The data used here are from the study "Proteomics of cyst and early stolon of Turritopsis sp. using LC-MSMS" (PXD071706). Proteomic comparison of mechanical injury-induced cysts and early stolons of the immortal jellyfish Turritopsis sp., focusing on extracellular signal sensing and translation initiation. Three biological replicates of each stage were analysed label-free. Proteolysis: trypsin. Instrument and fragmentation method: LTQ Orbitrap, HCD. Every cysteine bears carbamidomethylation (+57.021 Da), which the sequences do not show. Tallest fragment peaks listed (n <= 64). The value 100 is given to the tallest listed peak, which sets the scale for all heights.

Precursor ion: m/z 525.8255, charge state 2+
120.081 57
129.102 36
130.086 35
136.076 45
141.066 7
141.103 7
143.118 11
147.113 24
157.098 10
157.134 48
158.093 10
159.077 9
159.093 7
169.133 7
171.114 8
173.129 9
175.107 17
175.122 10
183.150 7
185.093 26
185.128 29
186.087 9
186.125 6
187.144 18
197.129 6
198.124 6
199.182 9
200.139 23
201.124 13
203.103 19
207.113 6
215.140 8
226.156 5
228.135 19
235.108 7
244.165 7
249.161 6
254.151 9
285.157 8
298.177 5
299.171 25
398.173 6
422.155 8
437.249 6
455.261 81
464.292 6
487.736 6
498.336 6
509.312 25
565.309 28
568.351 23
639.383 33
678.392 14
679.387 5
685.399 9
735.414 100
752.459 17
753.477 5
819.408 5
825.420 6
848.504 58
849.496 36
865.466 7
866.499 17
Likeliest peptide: ALNLAIPGGPK (confidence 99%)
Modifications: none; Monoisotopic mass: 1049.6233 Da; Mass error: +12.5 ppm; Share of listed intensity explained: 35%; Bond coverage: 7 of 10; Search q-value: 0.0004; Neutral mass: 1049.636 Da
Peak annotations: 129.102: y1-H2O, 130.086: y1-NH3, 147.113: y1, 157.134: a2, 185.128: b2, 226.156: y2-H2O, 228.135: y5++, 244.165: y2, 299.171: b3, 455.261: y5, 568.351: y6, 639.383: y7, 752.459: y8, 866.499: y9